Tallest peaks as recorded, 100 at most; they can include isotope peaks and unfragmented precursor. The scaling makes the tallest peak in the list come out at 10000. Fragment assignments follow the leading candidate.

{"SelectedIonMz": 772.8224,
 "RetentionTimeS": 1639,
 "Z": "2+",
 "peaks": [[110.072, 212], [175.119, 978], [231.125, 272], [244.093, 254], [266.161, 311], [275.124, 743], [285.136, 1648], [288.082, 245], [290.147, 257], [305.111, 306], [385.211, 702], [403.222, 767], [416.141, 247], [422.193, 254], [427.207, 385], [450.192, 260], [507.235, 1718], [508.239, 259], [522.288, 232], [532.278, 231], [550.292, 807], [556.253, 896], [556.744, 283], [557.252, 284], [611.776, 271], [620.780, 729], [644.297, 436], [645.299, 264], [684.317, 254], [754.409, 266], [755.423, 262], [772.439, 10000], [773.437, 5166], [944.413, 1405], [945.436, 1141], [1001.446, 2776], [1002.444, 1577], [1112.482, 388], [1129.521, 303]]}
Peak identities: 175.119 is y1; 290.147 is y2; 427.207 is y3; 556.253 is y4; 684.317 is y5; 944.413 is y7; 1001.446 is y8; 1129.521 is y9; 288.082 is b3; 416.141 is b4; 1112.482 is y9-NH3; 556.744 is y9-NH3(2+); 620.780 is y10-NH3(2+); 244.093 is int. DQ; 110.072 is imm(H); 557.252 is y4 isotope; 1002.444 is y8 isotope
Putative peptide: GDDQQGPYQEHDR
Probability: 0.99
Next best: none
Molecular formula: C62H89N21O26
Monoisotopic mass: 1543.6288 Da
Mass error: +1.0 ppm
Share of listed intensity explained: 30%
Bond coverage: 9 of 12
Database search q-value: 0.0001
Neutral mass: 1543.630 Da
Stretches of unproven order: G1-D3, P7-Y8

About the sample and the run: Digestion enzyme: trypsin. These spectra were measured on Q Exactive.